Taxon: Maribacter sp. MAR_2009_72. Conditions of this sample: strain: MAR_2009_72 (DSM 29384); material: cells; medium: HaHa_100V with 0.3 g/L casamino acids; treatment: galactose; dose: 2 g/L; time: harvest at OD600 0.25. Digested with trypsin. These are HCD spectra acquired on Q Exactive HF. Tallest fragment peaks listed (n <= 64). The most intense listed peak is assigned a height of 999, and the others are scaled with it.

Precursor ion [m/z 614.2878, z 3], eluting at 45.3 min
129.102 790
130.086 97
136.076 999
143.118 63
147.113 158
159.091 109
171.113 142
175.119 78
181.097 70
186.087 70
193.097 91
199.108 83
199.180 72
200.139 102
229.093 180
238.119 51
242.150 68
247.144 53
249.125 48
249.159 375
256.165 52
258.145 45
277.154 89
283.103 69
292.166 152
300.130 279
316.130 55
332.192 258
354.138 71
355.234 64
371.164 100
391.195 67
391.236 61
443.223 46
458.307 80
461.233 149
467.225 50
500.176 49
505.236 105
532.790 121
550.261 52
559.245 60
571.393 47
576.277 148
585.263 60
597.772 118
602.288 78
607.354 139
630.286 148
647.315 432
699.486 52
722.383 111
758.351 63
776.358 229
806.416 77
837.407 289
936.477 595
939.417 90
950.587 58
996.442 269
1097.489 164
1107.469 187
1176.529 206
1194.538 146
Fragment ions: 136.08: Imm-Y, 129.10: y1-18, 647.32: b6, 249.16: a2, 300.13: int. NNA, 996.44: y8, 332.19: y3, 776.36: y6, 1176.53: b11-18, 229.09: int. NN, 1097.49: y9, 147.11: y1, 461.23: y4, 576.28: b5, 630.29: b6-17, 1194.54: b11, 171.11: int. PT-28, 597.77: y10(2+), 159.09: Imm-W, 505.24: b4, 371.16: int. NNAA, 130.09: y1-17, 939.42: y7, 277.15: b2, 199.11: int. PT, 181.10: int. PT-18, 186.09: int. NA, 391.20: b3, 758.35: y6-18, 559.25: b5-17, 316.13: int. EW, 443.22: y4-18, 258.15: y2-17
Proposed sequence: YLNNAAPTGYEWEGQK
Probability correct: 99%
Formula: C83H117N21O27; Monoisotopic mass: 1839.8428 Da; Intensity explained: 67%; Cleavages seen: 13 of 15; Precursor neutral mass: 1839.842 Da; Order not fixed by the main ion series: Y1-L2, G14-Q15